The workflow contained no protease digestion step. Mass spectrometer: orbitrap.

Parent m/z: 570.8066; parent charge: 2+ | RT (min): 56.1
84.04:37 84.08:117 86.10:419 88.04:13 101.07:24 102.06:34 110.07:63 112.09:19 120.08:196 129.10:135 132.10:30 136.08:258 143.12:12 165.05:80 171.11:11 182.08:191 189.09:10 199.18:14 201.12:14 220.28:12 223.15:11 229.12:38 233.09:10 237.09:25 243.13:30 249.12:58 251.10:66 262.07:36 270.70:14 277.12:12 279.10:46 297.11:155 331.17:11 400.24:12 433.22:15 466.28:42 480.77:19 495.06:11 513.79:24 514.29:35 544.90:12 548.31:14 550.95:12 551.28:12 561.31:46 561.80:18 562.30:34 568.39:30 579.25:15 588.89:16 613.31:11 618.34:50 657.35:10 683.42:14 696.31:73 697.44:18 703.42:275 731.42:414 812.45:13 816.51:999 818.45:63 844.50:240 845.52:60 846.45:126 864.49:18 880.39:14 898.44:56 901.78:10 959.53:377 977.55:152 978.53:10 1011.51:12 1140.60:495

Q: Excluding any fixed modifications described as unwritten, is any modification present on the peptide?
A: No modifications to list.

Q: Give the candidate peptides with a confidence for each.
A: FERKGLIDY (confidence 0.99)

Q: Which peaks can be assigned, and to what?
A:
  182.08 y1
  297.11 y2
  864.49 y7
  277.12 b2
  433.22 b3
  561.31 b4
  618.34 b5
  731.42 b6
  844.50 b7
  959.53 b8
  279.10 y2-H2O
  249.12 a2
  703.42 a6
  816.51 a7
  561.80 p-H2O^2+
  1140.60 p
  143.12 internal-GL-CO
  171.11 internal-GL
  201.12 internal-ID-CO
  229.12 internal-ID
  84.04 imm. E-H2O
  84.08 imm. K-NH3
  86.10 imm. L/I
  88.04 imm. D
  102.06 imm. E
  112.09 imm. R-NH3
  120.08 imm. F
  136.08 imm. Y

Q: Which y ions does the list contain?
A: y1, y2 and y7.

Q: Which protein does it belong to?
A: Ras-related GTP-binding protein C (RRAGC, Q9HB90), residues 346 to 354; number of other genes with the same peptide: 1.